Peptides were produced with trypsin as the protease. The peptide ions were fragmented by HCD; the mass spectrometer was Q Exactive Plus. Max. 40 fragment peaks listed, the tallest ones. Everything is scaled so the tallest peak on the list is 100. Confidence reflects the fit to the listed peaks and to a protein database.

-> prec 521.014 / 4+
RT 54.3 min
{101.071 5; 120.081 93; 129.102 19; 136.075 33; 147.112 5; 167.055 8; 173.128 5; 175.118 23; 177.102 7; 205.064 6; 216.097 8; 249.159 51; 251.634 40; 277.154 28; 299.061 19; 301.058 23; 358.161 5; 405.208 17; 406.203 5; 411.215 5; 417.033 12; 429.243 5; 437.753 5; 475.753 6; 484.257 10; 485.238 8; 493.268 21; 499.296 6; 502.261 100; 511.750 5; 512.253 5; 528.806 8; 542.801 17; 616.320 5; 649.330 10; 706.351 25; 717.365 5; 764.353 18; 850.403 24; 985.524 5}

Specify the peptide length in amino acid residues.
Residues: 19.

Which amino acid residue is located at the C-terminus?
R, arginine.

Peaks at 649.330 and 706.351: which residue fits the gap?
Delta = 57.021; match: glycine (G) (residue mass 57.021).

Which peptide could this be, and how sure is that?
KGDKVELSQVM(ox)GSGFPTER, probability 0.99

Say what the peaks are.
101.071 -> immonium Q; 120.081 -> immonium F; 175.118 -> y1; 205.064 -> internal M(ox)G; 216.097 -> internal SQ; 251.634 -> y4++; 405.208 -> y3; 411.215 -> b11+++; 429.243 -> b4; 485.238 -> y4-NH3; 493.268 -> b9++; 502.261 -> y4; 542.801 -> b10++; 616.320 -> b11++; 649.330 -> y5; 706.351 -> y6; 850.403 -> y8; 985.524 -> b9

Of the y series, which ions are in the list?
y1, y3, y4, y5, y6 and y8.

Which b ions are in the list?
b4, b9, b10 and b11.